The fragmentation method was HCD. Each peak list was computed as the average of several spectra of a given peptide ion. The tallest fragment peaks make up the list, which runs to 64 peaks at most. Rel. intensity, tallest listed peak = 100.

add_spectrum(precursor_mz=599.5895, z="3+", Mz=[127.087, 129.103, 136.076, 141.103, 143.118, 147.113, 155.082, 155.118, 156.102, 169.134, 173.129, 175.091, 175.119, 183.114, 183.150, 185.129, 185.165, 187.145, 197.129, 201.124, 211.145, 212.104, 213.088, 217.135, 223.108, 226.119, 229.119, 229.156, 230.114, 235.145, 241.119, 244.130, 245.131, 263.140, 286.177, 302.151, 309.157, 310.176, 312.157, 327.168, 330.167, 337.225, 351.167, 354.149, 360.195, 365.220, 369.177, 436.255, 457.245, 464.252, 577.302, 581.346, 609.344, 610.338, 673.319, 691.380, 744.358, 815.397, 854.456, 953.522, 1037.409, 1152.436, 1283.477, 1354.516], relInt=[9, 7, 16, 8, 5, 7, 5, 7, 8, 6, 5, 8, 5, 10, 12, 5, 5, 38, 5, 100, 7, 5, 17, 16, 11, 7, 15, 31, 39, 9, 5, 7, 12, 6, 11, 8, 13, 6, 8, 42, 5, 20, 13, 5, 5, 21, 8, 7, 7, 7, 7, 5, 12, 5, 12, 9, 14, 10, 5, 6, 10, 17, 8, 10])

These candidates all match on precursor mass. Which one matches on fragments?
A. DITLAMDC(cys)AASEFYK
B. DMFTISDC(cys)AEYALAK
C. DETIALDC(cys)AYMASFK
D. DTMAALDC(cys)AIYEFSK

Answer: A (DITLAMDC(cys)AASEFYK). b and y ions matched to peaks: 12 for A, 1 for B, 1 for C and 2 for D.

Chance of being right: 99%
Interpreted peaks:
  147.113 y1
  310.176 y2
  457.245 y3
  673.319 y5
  744.358 y6
  815.397 y7
  1037.409 y8
  1152.436 y9
  1283.477 y10
  1354.516 y11
  229.119 b2
  330.167 b3
  129.103 y1-H2O
  312.157 b3-H2O
  201.124 a2
  212.104 internal-AAS-H2O
  230.114 internal-AAS
  286.177 internal-TLA
  136.076 imm Y